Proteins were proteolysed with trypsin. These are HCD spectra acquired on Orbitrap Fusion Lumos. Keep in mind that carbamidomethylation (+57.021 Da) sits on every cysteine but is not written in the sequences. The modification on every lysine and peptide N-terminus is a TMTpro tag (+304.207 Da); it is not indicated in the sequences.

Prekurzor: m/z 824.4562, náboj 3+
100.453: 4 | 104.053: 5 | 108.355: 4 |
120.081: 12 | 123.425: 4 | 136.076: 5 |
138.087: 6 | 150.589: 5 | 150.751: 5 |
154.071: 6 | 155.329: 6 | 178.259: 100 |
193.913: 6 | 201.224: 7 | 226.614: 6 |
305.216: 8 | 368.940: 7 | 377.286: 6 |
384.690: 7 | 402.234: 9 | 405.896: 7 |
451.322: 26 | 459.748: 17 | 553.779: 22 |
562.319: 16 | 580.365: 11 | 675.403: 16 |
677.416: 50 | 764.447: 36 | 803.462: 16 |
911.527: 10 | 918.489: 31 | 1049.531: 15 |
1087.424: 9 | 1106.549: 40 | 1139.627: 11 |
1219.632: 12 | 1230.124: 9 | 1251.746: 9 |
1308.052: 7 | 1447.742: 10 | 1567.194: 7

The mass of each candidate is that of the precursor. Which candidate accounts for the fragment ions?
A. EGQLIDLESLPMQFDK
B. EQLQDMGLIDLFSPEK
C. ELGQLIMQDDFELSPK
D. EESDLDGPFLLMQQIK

Answer: B
Series b and y, matched ions: 1 for A, 14 for B, 3 for C and 1 for D.

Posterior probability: 0.90
Ion assignments: {"104.053": "imm M", "120.081": "imm F", "305.216": "cleaved tag", "451.322": "y1", "562.319": "b2", "580.365": "y2", "675.403": "b3", "677.416": "y3", "764.447": "y4", "803.462": "b4", "911.527": "y5", "918.489": "b5", "1049.531": "b6", "1106.549": "b7", "1139.627": "y7", "1219.632": "b8", "1447.742": "b10"}